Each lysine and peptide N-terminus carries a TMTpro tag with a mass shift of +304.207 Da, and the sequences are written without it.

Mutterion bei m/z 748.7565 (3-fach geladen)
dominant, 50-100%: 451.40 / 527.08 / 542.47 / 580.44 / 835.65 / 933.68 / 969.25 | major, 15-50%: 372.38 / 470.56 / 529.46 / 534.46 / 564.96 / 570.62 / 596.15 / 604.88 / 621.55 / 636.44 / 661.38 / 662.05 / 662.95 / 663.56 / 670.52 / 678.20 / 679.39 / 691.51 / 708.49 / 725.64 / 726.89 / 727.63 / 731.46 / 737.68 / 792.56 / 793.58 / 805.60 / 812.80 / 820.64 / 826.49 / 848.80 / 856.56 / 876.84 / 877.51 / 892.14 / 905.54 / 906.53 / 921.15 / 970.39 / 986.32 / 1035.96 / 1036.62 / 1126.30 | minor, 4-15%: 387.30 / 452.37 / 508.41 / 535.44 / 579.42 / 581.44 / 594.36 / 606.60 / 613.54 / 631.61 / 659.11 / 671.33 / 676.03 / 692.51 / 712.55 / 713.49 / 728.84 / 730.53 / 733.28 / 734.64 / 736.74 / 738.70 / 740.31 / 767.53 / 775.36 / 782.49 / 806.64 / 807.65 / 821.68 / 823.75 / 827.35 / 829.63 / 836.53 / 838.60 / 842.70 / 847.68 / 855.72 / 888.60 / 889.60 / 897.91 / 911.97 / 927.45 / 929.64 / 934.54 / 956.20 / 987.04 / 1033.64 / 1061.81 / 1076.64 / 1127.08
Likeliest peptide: SAAEYLLSSLINGSFLVR (90%)
Molecular formula: C96[13C]7H167N23[15N]2O30
Error: -0.4 ppm
Backbone bonds with an ion: 8 of 17
Protein match: Tyrosine-protein kinase ABL2 (ABL2, P42684)
Location: 181-198
Taxon: Homo sapiens
Ions assigned:
387.30  y3 +LVR
621.55  y5 +SF
678.20  y6 +G
792.56  y7 +N
905.54  y8 +I
826.49  b5
670.52  b10++
726.89  b11++ +I
929.64  b15++
986.32  b16++ +L
1035.96  b17++ +V
534.46  y4 or b3
661.38  b10-H2O++ or y6-NH3
679.39  y6 isotope
827.35  b5 isotope

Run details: Organism: Homo sapiens. Experimental condition: strain: HEK293T; material: cultured cells; extract: AHA-labelled newly synthesized proteins, streptavidin enrichment. Digestion enzyme: trypsin. Data were collected with CID fragmentation on Orbitrap Fusion Lumos. Low-resolution MS/MS; allow 0.5 m/z on fragment masses.